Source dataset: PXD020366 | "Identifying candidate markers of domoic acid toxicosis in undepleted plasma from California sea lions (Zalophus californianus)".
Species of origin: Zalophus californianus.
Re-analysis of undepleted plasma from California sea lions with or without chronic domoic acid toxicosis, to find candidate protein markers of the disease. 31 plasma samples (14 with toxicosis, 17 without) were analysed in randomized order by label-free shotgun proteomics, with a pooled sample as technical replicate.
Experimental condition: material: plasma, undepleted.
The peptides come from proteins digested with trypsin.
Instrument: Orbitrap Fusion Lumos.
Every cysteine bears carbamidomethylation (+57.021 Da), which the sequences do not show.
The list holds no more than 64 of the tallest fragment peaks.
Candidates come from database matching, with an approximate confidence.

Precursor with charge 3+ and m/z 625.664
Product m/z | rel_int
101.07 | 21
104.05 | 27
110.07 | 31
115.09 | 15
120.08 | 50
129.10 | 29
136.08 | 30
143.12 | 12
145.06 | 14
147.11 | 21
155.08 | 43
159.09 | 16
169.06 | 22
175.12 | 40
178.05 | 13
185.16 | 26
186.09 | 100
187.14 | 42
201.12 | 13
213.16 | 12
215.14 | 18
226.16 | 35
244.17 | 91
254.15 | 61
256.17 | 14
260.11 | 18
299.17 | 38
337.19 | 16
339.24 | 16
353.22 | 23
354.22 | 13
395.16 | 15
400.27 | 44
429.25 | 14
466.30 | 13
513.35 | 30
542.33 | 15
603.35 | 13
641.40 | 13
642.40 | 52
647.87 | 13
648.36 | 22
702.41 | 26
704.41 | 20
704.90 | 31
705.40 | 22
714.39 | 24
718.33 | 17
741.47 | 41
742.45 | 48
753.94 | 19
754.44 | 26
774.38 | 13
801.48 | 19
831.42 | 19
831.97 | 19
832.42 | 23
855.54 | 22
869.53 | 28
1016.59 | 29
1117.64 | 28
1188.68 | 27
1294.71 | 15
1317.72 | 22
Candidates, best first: {"ANIMQEATFQVELPKR": "very strong, 99%"}
Chemical formula: C82H135N23O25S
Monoisotopic mass: 1873.9720 Da
Matched intensity: 38%
Bonds covered: 12 of 15
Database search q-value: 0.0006
Protein: Inter-alpha-trypsin inhibitor heavy chain H4 isoform X1 (ITIH4, A0A6J2C4Q0)
Protein positions: 61-76
Order not shown by the fragments: A1-N2, M4-Q5, P14-K15
Labelled peaks: b2+ (186.09); y5+ (642.40); immonium F (120.08); y3+ (400.27); y6+ (741.47); y1+ (175.12); b3+ (299.17); y4+ (513.35); y8+ (1016.59); y7+ (869.53); y9+ (1117.64); immonium M (104.05); y10+ (1188.68); y12-H2O++ (714.39); b2-NH3+ (169.06); y11+ (1317.72); immonium Q (101.07); int LPK (339.24)